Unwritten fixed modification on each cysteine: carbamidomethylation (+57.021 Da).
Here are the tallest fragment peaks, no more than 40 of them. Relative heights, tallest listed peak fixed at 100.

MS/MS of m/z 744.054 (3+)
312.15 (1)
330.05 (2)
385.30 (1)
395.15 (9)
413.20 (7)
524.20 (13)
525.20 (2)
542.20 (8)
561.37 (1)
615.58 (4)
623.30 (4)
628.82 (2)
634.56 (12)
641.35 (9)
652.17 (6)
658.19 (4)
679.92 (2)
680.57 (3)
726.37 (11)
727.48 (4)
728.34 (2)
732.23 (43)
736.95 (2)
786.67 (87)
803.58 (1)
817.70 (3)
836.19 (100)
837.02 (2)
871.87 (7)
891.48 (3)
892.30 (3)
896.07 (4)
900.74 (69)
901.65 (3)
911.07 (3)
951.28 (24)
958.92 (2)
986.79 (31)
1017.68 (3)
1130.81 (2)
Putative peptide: EEATEVVNEVITLLEEKER
Confidence in the match: 99%
Modifications: none; Calculated mass: 2229.1376 Da; Share of listed intensity explained: 71%; Cleavages seen: 10 of 18; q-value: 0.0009; Organism: Staphylococcus aureus; Measured neutral mass: 2229.140 Da
Annotation: 561.37 = y4, 1017.68 = y8, 1130.81 = y9, 615.58 = y10++, 679.92 = y11++, 786.67 = y13++, 836.19 = y14++, 900.74 = y15++, 951.28 = y16++, 634.56 = y16+++, 986.79 = y17++, 330.05 = b3, 413.20 = b4-H2O, 641.35 = b6-H2O

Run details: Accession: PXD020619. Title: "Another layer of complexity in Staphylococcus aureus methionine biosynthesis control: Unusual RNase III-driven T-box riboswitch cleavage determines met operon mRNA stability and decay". Biological source: Staphylococcus aureus subsp. aureus str. Newman. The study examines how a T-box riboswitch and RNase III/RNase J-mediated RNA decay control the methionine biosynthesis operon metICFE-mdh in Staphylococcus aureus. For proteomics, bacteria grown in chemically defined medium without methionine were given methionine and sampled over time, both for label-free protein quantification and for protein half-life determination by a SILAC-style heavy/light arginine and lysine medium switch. Conditions of this sample: strain: Newman; material: cells; medium: chemically defined medium without methionine; treatment: methionine addition after methionine deprivation; dose: 10 mM methionine. Peptides were produced with trypsin as the protease. Fragments were measured at unit resolution, so match them within 0.5 m/z.